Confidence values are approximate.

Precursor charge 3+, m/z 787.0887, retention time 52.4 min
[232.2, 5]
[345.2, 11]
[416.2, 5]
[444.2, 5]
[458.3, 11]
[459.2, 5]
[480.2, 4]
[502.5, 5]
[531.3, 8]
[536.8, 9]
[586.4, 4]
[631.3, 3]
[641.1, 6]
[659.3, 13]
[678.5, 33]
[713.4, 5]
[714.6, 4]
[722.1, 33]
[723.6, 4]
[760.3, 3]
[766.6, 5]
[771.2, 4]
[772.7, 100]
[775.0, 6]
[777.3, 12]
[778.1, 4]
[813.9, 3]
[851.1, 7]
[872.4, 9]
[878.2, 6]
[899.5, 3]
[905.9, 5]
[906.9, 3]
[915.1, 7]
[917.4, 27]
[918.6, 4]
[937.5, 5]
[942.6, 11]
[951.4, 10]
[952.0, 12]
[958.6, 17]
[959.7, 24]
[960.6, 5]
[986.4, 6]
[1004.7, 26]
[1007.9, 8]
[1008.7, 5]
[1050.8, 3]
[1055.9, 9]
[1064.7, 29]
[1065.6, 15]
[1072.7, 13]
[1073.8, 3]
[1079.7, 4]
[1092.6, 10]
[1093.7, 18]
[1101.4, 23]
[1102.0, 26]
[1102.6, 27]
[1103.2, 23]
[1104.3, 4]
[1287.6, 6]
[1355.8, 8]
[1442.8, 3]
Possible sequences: unassigned

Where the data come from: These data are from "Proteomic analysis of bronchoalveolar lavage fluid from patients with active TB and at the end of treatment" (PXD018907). The sample was prepared from Homo sapiens. Sample conditions: material: bronchoalveolar lavage fluid supernatant; mixed groups: active TB pretreatment and end of treatment in one TMT set; extract: albumin and IgG depleted, C18 StageTip fractionated peptides; fraction: fraction 3. The digesting enzyme was trypsin. The mass spectrometer used was Orbitrap Fusion Lumos, with CID as the fragmentation method. Fragment tolerance: 0.5 m/z.